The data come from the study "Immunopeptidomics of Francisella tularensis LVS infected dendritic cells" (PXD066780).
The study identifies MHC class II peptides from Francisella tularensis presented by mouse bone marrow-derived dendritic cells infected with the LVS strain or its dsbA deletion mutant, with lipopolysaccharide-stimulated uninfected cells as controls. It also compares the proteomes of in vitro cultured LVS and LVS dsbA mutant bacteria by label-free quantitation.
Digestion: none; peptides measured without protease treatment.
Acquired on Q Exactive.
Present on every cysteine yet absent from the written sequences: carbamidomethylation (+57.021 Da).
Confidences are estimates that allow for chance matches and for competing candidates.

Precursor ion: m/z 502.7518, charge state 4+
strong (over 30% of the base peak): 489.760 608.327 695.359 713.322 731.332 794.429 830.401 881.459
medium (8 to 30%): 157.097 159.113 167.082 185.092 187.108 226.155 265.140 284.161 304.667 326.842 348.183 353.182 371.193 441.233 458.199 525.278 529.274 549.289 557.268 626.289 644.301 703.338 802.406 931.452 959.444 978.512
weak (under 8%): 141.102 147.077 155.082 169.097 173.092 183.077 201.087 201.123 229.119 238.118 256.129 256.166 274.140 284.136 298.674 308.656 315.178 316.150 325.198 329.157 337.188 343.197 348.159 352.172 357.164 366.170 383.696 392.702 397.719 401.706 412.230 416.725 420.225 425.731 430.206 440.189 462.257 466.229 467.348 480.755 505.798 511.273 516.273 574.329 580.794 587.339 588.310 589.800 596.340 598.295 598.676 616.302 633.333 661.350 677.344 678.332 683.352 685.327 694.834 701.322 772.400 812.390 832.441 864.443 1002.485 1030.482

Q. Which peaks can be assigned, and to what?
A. y1 = 147.077; y2 = 284.136; y4 = 511.273; y5 = 608.327; y5++ = 304.667; y6 = 695.359; y6++ = 348.183; y7 = 794.429; y7++ = 397.719; y8 = 881.459; y8++ = 441.233; y9 = 978.512; y9++ = 489.760; y9+++ = 326.842; y10++ = 525.278; y11++ = 589.800; b3 = 329.157; b4 = 458.199; b5 = 557.268; b6 = 644.301; b7 = 731.332; b7++ = 366.170; b8 = 830.401; b9 = 959.444; b10 = 1030.482; y6-H2O = 677.344; y6-NH3 = 678.332; y9-H2O++ = 480.755; y10-H2O++ = 516.273; y11-H2O++ = 580.794; b4-H2O = 440.189; b6-H2O = 626.289; b7-H2O = 713.322; b7-H2O++ = 357.164; b8-H2O = 812.390; a4 = 430.206; a5 = 529.274; a6 = 616.302; a7 = 703.338; a8 = 802.406; a9 = 931.452; a10 = 1002.485; AP-CO internal = 141.102; PS-CO internal = 157.097; VS-CO internal = 159.113; PS-H2O internal = 167.082; AP internal = 169.097; EA-CO internal = 173.092; EA-H2O internal = 183.077; PS internal = 185.092; VS internal = 187.108; EA internal = 201.087; EV-CO internal = 201.123; EV internal = 229.119; APS-H2O internal = 238.118; APS internal = 256.129; VSS internal = 274.140; PSV internal = 284.161; EVS internal = 316.150; PAR internal = 325.198; PSVS internal = 371.193; SPAR internal = 412.230; PARH internal = 462.257

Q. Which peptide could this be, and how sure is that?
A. DGREVSSVEAPSVSPARHQ [99%]

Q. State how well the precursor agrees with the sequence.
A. Calculated m/z 502.7515 implies an error of +0.6 ppm.